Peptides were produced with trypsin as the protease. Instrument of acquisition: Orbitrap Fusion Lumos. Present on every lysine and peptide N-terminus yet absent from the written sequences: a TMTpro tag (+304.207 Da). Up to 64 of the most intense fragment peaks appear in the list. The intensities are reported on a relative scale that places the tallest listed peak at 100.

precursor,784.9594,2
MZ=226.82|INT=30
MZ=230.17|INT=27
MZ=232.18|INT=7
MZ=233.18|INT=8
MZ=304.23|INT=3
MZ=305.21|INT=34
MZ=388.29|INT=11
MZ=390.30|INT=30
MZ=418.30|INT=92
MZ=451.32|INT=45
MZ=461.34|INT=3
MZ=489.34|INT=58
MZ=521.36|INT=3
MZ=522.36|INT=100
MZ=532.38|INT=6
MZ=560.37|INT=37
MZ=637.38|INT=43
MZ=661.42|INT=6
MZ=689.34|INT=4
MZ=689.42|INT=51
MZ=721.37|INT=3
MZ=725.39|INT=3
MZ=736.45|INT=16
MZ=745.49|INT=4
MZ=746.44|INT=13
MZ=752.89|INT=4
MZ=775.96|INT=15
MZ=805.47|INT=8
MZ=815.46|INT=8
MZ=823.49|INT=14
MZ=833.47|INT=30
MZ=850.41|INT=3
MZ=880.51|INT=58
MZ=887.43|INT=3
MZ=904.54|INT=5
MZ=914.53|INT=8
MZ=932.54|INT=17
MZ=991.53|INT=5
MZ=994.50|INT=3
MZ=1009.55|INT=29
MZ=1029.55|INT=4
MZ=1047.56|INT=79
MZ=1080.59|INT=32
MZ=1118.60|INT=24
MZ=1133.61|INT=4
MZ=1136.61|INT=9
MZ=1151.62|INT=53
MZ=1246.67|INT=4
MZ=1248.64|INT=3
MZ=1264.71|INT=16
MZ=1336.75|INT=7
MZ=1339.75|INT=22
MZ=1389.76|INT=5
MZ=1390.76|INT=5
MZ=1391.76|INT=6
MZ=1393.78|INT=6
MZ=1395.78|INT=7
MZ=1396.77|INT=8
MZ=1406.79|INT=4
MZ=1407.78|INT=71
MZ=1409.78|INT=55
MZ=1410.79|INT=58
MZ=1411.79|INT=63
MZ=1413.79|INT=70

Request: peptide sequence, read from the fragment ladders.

With a charge of 2+, the precursor at m/z 784.9594 amounts to 1567.904 Da as a neutral molecule.

y series, C-terminal end first, starting from the mass of water plus a proton (19.018):
y1 451.32: +432.30 = K(+304.21)
y2 522.36: +71.04 = A
y3 637.38: +115.02 = D
y4 736.45: +99.07 = V
y5 823.49: +87.04 = S
y6 880.51: +57.02 = G
y7 1009.55: +129.04 = E
y8 1080.59: +71.04 = A
y9 1151.62: +71.03 = A
Spacing between the final y ion and MH+: 417.29 = L/I with the terminal +304.21

b series (read from the N-terminus; start 1.007, a proton):
b1 418.30: +417.29 = L/I with the terminal +304.21
b2 489.34: +71.04 = A
b3 560.37: +71.03 = A
b4 689.42: +129.05 = E
b5 746.44: +57.02 = G
b6 833.47: +87.03 = S
b7 932.54: +99.07 = V
b8 1047.56: +115.02 = D
b9 1118.60: +71.04 = A
Subtract the last b ion from the whole peptide (MH+, less water): 432.30 = K(+304.21)

matched_peptide = LAAEGSVDAK; calculated_mass = 1567.907 Da. The masses do not tell L from I, so that choice is not read from the ladders.

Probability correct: 99%
Peak identities: y1 451.32 | y2 522.36 | y3 637.38 | y4 736.45 | y5 823.49 | y6 880.51 | y7 1009.55 | y8 1080.59 | y9 1151.62 | b1 418.30 | b2 489.34 | b3 560.37 | b4 689.42 | b5 746.44 | b6 833.47 | b7 932.54 | b8 1047.56 | b9 1118.60 | y5-H2O 805.47 | y9-H2O 1133.61 | b6-H2O 815.46 | b7-H2O 914.53 | b8-H2O 1029.55 | a1 390.30 | a2 461.34 | a3 532.38 | a4 661.42 | a7 904.54 | precursor-H2O^2 775.96 | whole tag 305.21